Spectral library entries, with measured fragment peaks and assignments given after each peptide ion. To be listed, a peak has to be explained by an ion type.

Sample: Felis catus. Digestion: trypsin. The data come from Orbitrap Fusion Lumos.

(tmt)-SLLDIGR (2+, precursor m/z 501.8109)
112.09: 0.03 <Imm-R-NH3>
158.09: 0.07 <y1-NH3>
175.12: 0.16 <y1>
215.11: 0.07 <y2-NH3>
230.17: 0.12 <intact tag>
232.14: 0.03 <y2>
289.21: 0.02 <a1>
317.20: 0.10 <b1>
328.20: 0.04 <y3-NH3>
345.22: 0.76 <y3>
402.29: 0.04 <a2>
412.28: 0.01 <b2-H2O>
430.29: 0.18 <b2>
443.22: 0.02 <y4-NH3>
460.25: 0.02 <y4>
492.81: 0.04 <p-H2O^2>
515.37: 0.02 <a3>
543.37: 0.11 <b3>
573.33: 0.02 <y5>
640.39: 0.02 <b4-H2O>
658.40: 1.00 <b4>
686.42: 0.05 <y6>
743.48: 0.01 <a5>
771.48: 0.06 <b5>
828.50: 0.07 <b6>
Match probability: 98%

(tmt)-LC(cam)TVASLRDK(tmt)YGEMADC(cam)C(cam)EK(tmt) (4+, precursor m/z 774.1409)
230.17: 0.69 <intact tag>
343.25: 0.10 <b1>
376.28: 0.47 <y1>
503.29: 0.07 <b2>
505.32: 0.32 <y2>
565.83: 0.08 <b8^2>
589.34: 0.07 <b11^3>
604.33: 0.10 <b3>
623.34: 0.21 <b9^2>
651.36: 0.23 <b13^3>
665.35: 0.32 <y3>
695.04: 0.23 <b14^3>
703.40: 0.07 <b4>
718.72: 0.15 <b15^3>
757.06: 1.00 <b16^3>
769.64: 0.46 <p-H2O^4>
769.89: 0.18 <p-NH3^4>
810.40: 0.17 <b17^3>
825.38: 0.47 <y4>
863.75: 0.07 <b18^3>
874.99: 0.06 <b11-NH3^2>
906.76: 0.19 <b19^3>
917.77: 0.17 <y19^3>
924.94: 0.14 <y11^2>
940.40: 0.18 <y5>
968.02: 0.17 <b13-NH3^2>
976.53: 0.20 <b13^2>
982.45: 0.07 <y12^2>
1011.44: 0.11 <y6>
1033.55: 0.06 <b14-NH3^2>
1042.06: 0.16 <b14^2>
1077.57: 0.07 <b15^2>
1126.57: 0.07 <b16-NH3^2>
1135.08: 0.16 <b16^2>
1142.48: 0.10 <y7>
Match probability: 99%

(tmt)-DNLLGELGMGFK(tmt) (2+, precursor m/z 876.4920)
102.05: 0.09 <Imm-E>
120.08: 0.38 <Imm-F>
230.17: 1.00 <intact tag>
345.20: 0.26 <b1>
376.28: 0.62 <y1>
459.24: 0.27 <b2>
523.34: 0.14 <y2>
544.33: 0.23 <a3>
572.32: 0.34 <b3>
580.36: 0.12 <y3>
657.41: 0.12 <a4>
685.41: 0.34 <b4>
742.43: 0.22 <b5>
768.43: 0.20 <y5>
871.47: 0.32 <b6>
881.51: 0.23 <y6>
1010.55: 0.13 <y7>
1067.58: 0.43 <y8>
1180.65: 0.17 <y9>
Match probability: 99%

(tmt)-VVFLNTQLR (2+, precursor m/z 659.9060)
101.07: 0.05 <Imm-Q>
120.08: 0.21 <Imm-F>
158.09: 0.10 <y1-NH3>
175.12: 0.40 <y1>
230.17: 1.00 <intact tag>
271.18: 0.10 <y2-NH3>
288.20: 0.30 <y2>
301.24: 0.29 <a1>
329.24: 0.39 <b1>
428.31: 0.17 <b2>
575.38: 0.22 <b3>
688.46: 0.25 <b4>
744.44: 0.09 <y6>
802.50: 0.15 <b5>
891.51: 0.21 <y7>
903.55: 0.11 <b6>
990.57: 0.50 <y8>
Match probability: 99%

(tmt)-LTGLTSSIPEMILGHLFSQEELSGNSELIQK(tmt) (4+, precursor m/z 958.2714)
101.07: 0.03 <Imm-Q>
102.05: 0.04 <Imm-E>
110.07: 0.12 <Imm-H>
120.08: 0.06 <Imm-F>
195.09: 0.04 <internal-GH>
215.14: 0.05 <internal-LT>
216.10: 0.05 <internal-SQ>
217.08: 0.05 <internal-SE>
227.10: 0.14 <internal-PE>
230.17: 0.19 <intact tag>
242.15: 0.05 <internal-IQ>
308.17: 0.08 <internal-LGH>
343.25: 0.10 <b1>
358.14: 0.08 <internal-PEM>
376.28: 0.53 <y1>
444.30: 0.07 <b2>
471.23: 0.09 <internal-IPEM>
487.31: 0.15 <y2-NH3>
504.33: 1.00 <y2>
614.41: 0.20 <b4>
617.42: 0.68 <y3>
715.45: 0.13 <b5>
730.50: 0.44 <y4>
802.49: 0.08 <b6>
859.55: 0.16 <y5>
871.51: 0.25 <b7-H2O>
889.52: 0.40 <b7>
890.50: 0.38 <b15^2>
946.57: 0.18 <y6>
947.04: 0.24 <b16^2>
974.61: 0.12 <a8>
984.59: 0.27 <b8-H2O>
1002.60: 0.66 <b8>
1020.57: 0.32 <b17^2>
1055.08: 0.12 <b18-H2O^2>
1060.63: 0.09 <y7>
1064.09: 0.09 <b18^2>
1117.64: 0.12 <y8>
1119.11: 0.16 <b19-H2O^2>
1128.12: 0.10 <b19^2>
1192.64: 0.42 <b20^2>
1204.67: 0.13 <y9>
1228.69: 0.08 <b10>
1248.65: 0.05 <b21-NH3^2>
1257.16: 0.49 <b21^2>
1313.70: 0.21 <b22^2>
1348.72: 0.07 <b23-NH3^2>
1357.23: 0.06 <b23^2>
1359.73: 0.09 <b11>
1385.73: 0.06 <b24^2>
1472.82: 0.07 <b12>
1585.90: 0.10 <b13>
1642.93: 0.13 <b14>
Match probability: 99%